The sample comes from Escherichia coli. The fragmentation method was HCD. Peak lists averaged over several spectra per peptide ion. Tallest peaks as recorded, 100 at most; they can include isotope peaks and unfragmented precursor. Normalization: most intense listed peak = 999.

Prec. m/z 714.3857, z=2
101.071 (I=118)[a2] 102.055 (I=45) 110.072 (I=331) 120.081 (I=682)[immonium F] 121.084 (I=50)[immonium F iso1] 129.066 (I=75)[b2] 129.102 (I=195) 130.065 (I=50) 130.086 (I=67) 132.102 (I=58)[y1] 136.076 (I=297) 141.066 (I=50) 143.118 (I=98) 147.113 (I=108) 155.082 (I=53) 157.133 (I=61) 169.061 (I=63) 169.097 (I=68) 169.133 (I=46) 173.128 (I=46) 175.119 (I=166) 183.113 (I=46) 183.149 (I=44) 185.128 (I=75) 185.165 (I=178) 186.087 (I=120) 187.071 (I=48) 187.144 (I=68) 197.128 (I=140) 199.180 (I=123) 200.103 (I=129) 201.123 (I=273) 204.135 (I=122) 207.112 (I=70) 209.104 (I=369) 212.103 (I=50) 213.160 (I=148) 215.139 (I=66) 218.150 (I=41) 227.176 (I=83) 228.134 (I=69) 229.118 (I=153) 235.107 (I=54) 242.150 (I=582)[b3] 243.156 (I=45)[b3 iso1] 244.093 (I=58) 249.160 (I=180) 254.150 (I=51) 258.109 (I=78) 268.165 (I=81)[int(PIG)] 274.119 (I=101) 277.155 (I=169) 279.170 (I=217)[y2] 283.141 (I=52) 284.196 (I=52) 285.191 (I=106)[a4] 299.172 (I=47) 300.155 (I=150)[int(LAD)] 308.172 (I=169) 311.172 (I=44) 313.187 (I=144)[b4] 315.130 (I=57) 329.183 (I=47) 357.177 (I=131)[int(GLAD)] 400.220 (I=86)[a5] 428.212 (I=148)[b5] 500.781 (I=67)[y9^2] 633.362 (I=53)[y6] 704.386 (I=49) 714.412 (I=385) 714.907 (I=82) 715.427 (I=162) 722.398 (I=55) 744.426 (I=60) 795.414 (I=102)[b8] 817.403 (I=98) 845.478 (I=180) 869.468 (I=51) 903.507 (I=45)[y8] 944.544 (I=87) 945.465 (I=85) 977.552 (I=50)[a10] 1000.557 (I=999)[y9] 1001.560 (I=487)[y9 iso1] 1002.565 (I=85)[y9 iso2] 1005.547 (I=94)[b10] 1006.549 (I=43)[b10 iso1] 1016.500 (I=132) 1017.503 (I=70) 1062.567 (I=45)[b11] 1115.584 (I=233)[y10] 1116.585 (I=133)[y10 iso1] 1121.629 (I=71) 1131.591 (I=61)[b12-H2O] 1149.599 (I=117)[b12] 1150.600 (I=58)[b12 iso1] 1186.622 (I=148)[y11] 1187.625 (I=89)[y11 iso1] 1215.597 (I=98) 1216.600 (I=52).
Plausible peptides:
* AGLADPNRPIGSFL	very high
Modifications: none
Formula: C64H102N18O19
Theoretical neutral mass: 1426.7569 Da
Matched intensity: 44%
Protein match: Chaperone protein ClpB (clpB, P63284)
Position in protein: 589-602
Protein's organism: Escherichia coli
Order not fixed by the main ion series: A1-G2, N7-R8, P9-I10